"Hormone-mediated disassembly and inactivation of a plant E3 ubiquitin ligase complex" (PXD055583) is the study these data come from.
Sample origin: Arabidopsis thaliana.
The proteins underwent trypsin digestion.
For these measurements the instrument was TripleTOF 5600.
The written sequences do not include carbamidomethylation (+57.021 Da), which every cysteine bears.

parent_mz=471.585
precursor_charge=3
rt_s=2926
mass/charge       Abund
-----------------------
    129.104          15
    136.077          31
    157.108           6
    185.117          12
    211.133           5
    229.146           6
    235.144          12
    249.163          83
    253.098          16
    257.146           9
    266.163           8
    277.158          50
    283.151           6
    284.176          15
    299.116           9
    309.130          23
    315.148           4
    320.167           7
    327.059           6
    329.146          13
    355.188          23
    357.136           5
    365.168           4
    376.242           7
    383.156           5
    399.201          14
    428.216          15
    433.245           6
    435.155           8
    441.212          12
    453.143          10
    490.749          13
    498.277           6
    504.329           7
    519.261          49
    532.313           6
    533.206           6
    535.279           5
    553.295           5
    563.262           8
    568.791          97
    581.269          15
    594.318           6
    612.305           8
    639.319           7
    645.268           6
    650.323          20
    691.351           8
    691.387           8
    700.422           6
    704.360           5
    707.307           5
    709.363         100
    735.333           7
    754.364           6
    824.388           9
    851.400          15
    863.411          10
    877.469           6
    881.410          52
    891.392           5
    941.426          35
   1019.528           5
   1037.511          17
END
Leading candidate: LYVGVGDPNVDHK
Probability: 0.99
PTMs: none
Molecular formula: C63H97N17O20
Calculated mass: 1411.7096 Da
Backbone bonds with an ion: 10 of 12
Residues the ladder does not order: N9-V10, H12-K13
Interpreted peaks: 709.363: y6 | 568.791: y11++ | 249.163: a2 | 881.410: y8 | 277.158: b2 | 519.261: y10++ | 136.077: Imm-Y | 355.188: y6++ | 650.323: y12++ | 1037.511: y10 | 129.104: y1-H2O | 284.176: y2 | 399.201: y3 | 329.146: int. NVD | 490.749: y9++ | 441.212: y8++ | 863.411: y8-H2O | 824.388: y7 | 612.305: y5 | 563.262: int. PNVDH | 691.351: y6-H2O | 266.163: y2-H2O | 433.245: b4 | 532.313: b5 | 704.360: b7